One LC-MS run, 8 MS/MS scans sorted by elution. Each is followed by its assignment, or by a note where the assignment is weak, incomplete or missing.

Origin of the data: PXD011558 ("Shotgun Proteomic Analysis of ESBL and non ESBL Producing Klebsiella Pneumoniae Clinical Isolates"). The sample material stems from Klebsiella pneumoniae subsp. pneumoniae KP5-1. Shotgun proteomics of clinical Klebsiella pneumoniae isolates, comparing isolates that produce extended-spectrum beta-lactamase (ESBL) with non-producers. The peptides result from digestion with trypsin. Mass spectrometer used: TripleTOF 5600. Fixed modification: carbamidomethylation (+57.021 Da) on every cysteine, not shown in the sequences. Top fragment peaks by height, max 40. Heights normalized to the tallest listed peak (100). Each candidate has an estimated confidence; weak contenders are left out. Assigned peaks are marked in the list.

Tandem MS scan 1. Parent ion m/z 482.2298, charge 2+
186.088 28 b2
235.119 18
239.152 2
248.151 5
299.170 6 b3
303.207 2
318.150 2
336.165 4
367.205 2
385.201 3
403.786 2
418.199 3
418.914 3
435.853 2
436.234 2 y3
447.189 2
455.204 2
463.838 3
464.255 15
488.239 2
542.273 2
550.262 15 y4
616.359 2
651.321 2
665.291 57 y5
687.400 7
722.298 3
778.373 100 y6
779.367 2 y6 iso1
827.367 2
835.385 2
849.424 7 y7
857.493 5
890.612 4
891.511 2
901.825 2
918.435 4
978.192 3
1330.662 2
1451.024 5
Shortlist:
  NALDNFNR: 0.80
Neutral mass: 962.445 Da

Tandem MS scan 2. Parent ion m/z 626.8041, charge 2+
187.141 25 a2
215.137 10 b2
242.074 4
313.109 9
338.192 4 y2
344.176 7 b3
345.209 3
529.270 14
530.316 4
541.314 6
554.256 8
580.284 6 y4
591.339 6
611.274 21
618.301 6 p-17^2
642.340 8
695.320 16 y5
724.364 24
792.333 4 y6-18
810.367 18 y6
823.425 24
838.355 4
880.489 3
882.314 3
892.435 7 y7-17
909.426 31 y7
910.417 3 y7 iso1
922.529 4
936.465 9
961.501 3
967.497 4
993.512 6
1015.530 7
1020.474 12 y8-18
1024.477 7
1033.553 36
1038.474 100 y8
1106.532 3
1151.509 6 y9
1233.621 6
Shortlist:
  TIEVDDELYR: 0.85
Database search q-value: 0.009 | Neutral mass: 1251.594 Da

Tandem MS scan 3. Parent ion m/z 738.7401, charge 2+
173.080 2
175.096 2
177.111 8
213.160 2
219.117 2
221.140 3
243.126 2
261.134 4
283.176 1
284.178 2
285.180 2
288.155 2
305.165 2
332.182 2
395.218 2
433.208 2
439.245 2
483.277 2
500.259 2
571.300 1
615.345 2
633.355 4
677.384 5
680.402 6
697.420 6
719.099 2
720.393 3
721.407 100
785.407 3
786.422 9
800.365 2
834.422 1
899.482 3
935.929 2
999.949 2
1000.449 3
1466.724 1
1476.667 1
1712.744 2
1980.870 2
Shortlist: unidentified
Neutral mass: 1475.466 Da

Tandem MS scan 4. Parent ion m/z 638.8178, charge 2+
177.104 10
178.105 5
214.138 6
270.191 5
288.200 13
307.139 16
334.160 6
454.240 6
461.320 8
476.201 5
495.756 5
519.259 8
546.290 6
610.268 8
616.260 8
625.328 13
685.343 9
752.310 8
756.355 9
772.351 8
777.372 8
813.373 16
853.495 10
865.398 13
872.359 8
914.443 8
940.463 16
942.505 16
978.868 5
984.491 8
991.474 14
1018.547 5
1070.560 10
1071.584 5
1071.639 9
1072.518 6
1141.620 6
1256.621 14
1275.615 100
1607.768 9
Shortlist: not identified
Neutral mass: 1275.621 Da

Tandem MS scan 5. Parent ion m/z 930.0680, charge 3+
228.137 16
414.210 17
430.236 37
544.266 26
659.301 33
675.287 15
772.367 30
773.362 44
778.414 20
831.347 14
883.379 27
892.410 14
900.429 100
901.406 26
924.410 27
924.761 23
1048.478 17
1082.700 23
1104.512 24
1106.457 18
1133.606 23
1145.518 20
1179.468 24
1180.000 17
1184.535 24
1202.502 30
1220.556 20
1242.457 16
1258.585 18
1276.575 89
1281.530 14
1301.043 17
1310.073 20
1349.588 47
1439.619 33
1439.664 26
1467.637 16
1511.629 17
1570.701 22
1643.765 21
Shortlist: no confident match
Neutral mass: 2787.182 Da

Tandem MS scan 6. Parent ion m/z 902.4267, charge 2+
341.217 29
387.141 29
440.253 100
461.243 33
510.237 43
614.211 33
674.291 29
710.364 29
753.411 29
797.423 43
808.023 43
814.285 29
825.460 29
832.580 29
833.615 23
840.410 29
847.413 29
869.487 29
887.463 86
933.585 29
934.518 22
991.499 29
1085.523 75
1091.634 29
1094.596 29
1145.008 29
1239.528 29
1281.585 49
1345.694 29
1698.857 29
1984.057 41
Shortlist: no reliable match
Neutral mass: 1802.839 Da

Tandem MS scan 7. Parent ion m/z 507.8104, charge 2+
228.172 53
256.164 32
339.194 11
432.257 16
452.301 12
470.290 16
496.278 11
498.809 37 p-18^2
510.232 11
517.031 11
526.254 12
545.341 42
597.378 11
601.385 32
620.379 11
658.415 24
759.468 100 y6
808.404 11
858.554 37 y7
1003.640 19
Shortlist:
  RVFNLPLR: 0.80
Neutral mass: 1013.606 Da

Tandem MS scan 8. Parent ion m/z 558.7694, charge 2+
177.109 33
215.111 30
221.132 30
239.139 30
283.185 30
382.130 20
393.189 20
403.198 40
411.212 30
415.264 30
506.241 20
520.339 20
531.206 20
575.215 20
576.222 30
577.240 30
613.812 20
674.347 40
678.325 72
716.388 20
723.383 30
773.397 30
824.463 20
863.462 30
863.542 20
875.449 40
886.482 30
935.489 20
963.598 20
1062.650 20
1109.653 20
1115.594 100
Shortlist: no confident match
Neutral mass: 1115.524 Da